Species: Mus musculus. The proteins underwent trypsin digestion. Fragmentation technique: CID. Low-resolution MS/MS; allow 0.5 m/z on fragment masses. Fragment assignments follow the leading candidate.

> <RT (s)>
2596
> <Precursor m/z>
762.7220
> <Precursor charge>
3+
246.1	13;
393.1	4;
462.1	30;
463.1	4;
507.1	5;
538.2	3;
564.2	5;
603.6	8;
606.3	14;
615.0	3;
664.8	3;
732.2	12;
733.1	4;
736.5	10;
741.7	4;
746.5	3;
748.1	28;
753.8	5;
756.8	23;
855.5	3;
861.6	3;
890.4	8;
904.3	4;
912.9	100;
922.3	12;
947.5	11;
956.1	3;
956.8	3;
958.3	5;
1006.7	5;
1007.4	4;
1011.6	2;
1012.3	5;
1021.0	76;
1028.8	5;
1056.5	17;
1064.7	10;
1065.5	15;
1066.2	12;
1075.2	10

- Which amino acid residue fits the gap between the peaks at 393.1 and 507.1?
  That is a gap of 114.0, so it matches asparagine (N) (residue mass 114.0).

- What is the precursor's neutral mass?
  Evaluating 3 × (m/z − 1.00728) gives 2285.144 Da.

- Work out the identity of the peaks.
  246.1 -> y2 +AR, 462.1 -> y4 +SE, 1075.2 -> y10, 538.2 -> y10++, 664.8 -> y12++ +PR, 890.4 -> y17++, 393.1 -> b1 +(tmt)-Y, 507.1 -> b2 +N, 564.2 -> b3 +G, 958.3 -> b7, 606.3 -> b9++ +PR, 855.5 -> b14++, 912.9 -> b15++ +D, 1021.0 -> b17++ +SE, 1056.5 -> b18++ +A, 732.2 -> a5, 947.5 -> y18++ or b16-H2O++, 756.8 -> prec-H2O+++, 463.1 -> y4 13C

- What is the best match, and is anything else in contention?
  (tmt)-YNGPVPTPRPGAC(cam)IDSEAR [0.99]

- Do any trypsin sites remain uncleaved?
  No, none.

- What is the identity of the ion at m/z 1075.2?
  The ion y10 accounts for m/z 1075.2: the last 10 residues (PGACIDSEAR), charge 1+.

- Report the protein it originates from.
  Semaphorin-4D (Sema4d, O09126), residues 358 to 376.